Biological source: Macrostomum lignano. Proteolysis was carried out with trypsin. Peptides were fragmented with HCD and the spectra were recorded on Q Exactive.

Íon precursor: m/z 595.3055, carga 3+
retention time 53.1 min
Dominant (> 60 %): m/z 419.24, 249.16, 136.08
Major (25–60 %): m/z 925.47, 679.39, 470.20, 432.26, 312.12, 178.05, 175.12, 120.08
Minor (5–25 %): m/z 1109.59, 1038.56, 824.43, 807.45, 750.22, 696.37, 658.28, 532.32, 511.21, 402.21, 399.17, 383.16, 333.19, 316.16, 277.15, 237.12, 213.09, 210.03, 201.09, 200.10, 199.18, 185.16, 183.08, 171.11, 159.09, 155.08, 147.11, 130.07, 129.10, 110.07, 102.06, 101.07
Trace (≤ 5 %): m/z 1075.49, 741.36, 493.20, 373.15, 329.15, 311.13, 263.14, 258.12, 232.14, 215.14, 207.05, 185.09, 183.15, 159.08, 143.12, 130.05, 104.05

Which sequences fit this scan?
{"YIPDWAITGATYVTGR": 0.99}

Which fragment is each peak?
136.08 Imm-Y, 159.09 Imm-W, 175.12 y1+, 232.14 y2+, 249.16 a2+, 277.15 b2+, 316.16 y3-NH3+, 333.19 y3+, 373.15 int. DWA, 399.17 int. PDW, 432.26 y4+, 470.20 int. PDWA, 696.37 y6+, 824.43 y8+, 925.47 y9+, 1038.56 y10+, 1109.59 y11+

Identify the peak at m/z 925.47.
mz=925.47; ion=y9+; description=the last 9 residues (TGATYVTGR), charge 1+

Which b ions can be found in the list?
b2.